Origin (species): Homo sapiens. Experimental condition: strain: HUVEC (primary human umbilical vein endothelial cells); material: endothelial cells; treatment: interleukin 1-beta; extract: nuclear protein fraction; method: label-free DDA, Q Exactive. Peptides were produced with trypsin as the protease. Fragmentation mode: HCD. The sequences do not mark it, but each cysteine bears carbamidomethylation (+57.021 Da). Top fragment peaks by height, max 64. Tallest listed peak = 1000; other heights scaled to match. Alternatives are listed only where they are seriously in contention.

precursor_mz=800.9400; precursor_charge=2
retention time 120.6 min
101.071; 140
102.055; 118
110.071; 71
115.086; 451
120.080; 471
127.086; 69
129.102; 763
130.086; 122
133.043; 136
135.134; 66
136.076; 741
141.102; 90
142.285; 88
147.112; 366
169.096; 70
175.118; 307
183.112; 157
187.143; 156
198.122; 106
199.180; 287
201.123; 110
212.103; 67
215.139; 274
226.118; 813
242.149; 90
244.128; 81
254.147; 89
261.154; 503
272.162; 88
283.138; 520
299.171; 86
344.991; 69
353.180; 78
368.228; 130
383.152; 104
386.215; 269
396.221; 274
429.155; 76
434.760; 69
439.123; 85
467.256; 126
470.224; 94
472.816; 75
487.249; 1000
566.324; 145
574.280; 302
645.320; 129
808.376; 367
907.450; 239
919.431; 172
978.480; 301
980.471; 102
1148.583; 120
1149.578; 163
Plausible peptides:
#1 LLPQGLAVYASPENK isolated at M+1 (0.90)
Elemental formula: C73H118N18O22; Monoisotopic mass: 1598.8668 Da; Explained intensity: 59%; Order not fixed by the main ion series: L1-Q4, G5-L6, P12-E13
Interpreted peaks: 147.11 (y1); 261.15 (y2); 487.25 (y4); 574.28 (y5); 645.32 (y6); 808.38 (y7); 907.45 (y8); 978.48 (y9); 1148.58 (y11); 129.10 (y1-18); 130.09 (y1-17); 244.13 (y2-17); 470.22 (y4-17); 199.18 (a2); 242.15 (internal GLA); 283.14 (internal PQG); 299.17 (internal QGL); 396.22 (internal LPQG); 467.26 (internal PQGLA); 566.32 (internal PQGLAV); 101.07 (imm(Q)); 102.06 (imm(E)); 136.08 (imm(Y)); 1149.58 (y11 iso1)